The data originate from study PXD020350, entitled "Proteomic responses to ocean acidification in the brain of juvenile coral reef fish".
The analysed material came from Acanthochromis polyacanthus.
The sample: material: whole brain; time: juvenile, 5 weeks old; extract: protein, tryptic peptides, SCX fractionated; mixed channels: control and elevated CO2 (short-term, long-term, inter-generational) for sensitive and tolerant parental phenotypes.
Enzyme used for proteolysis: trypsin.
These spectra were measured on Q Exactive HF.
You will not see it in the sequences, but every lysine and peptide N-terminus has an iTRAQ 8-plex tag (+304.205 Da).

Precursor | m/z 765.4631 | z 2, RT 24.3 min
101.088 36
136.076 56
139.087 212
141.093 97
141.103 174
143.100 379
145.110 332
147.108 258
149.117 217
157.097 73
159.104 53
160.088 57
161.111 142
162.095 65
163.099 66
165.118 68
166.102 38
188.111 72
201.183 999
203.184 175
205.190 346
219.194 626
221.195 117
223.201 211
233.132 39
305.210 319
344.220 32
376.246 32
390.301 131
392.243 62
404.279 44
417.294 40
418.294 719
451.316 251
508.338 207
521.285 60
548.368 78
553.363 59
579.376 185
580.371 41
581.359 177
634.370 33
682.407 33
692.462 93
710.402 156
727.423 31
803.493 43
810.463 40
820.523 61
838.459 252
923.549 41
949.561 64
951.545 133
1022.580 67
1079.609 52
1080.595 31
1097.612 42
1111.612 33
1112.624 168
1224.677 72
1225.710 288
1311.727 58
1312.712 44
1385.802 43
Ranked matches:
1. LYEQLAGK	99%
Error: +2.7 ppm
Matched intensity: 36%
Bonds covered: 7 of 7
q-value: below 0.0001
From protein: Phosphatidylethanolamine binding protein 1 (A0A3Q1GL66)
Explained peaks: b(1) at 418.294, whole tag at 305.210, b(4) at 838.459, y(1) at 451.316, y(2) at 508.338, y(3) at 579.376, b(2) at 581.359, y(7) at 1112.624, b(3) at 710.402, b(5) at 951.545, a(1) at 390.301, y(4) at 692.462, b(6) at 1022.580, y(6) at 949.561, y(5) at 820.523, a(2) at 553.363, Y immonium at 136.076, b(7) at 1079.609, y(5)-NH3 at 803.493, a(5) at 923.549, a(4) at 810.463, a(3) at 682.407